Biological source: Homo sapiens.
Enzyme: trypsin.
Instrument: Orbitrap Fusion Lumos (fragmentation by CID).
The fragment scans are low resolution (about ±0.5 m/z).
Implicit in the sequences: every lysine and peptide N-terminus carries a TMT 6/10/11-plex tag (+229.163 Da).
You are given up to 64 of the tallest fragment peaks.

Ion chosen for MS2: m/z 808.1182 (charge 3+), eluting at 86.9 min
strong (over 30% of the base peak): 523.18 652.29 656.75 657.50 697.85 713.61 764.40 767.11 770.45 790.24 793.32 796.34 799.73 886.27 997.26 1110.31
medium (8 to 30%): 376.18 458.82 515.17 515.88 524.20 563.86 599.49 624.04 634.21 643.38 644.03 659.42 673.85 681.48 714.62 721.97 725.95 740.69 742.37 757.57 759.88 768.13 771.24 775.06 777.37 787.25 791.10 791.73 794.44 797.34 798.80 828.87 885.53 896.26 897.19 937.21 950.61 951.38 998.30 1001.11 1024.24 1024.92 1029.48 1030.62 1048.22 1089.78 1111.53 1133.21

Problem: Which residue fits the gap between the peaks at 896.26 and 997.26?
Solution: The step is 101.00; threonine (T) has residue mass 101.05 and matches it.

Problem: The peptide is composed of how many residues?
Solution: Length: 17 residues.

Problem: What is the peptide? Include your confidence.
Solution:
  RLFVGNLPADITEDEFK 99%

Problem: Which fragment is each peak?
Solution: 656.75 is b10^2; 764.40 is b12^2; 713.61 is b11^2; 886.27 is b14^2; 523.18 is y2; 652.29 is y3; 767.11 is y4; 997.26 is y6; 697.85 is y10^2; 1110.31 is y7; 828.87 is b13^2; 376.18 is y1; 1029.48 is b7; 950.61 is b15^2; 458.82 is b6^2; 599.49 is b9^2; 896.26 is y5; 515.17 is b7^2; 1030.62 is b7+i; 524.20 is y2+i; 1024.24 is b16^2; 634.21 is y3-H2O; 563.86 is b8^2

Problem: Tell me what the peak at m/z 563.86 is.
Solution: m/z 563.86 is due to b8^2, that is, the first 8 residues (RLFVGNLP), charge 2+.